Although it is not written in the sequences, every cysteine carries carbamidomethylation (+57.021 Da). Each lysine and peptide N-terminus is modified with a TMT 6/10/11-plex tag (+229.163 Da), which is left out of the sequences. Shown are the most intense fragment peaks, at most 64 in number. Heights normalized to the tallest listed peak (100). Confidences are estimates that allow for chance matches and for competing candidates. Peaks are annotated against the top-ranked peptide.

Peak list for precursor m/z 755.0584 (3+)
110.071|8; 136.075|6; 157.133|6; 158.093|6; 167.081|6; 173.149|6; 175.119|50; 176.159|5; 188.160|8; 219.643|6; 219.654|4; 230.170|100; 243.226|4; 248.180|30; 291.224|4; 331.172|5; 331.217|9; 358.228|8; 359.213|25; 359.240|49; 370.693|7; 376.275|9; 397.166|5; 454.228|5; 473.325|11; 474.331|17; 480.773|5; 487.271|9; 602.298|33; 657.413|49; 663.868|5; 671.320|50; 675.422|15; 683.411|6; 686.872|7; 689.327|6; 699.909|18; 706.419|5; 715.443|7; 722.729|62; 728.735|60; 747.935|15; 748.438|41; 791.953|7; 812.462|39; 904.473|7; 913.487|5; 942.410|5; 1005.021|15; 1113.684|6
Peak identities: 175.119 -> y1; 359.240 -> y3; 812.462 -> y8; 747.935 -> y12++; 359.213 -> b1; 487.271 -> b2; 602.298 -> b3; 158.093 -> y1-NH3; 671.320 -> b4-H3PO4; 331.217 -> a1; 454.228 -> int PGALD; 683.411 -> int PPMK; 230.170 -> intact tag
Shortlist:
- EQDS[Phospho]PPMKPGALDAIR (90%)
Mods: phosphorylation on S4 | Formula: C89[13C]8H162N23[15N]2O32PS | Monoisotopic mass: 2262.1485 Da | Source protein: Reticulon-1 (Rtn1, Q8K0T0) | Location: 484-499 | Precursor neutral mass: 2262.153 Da | Residues the ladder does not order: P5-K8, P9-D13, A14-I15

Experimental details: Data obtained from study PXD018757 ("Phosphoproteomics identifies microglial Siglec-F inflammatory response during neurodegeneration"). Derived from Mus musculus. Sample details: method: TMT labelled, phosphopeptide enrichment, LC-MS/MS. Cleavage enzyme: trypsin. Fragmentation method: HCD.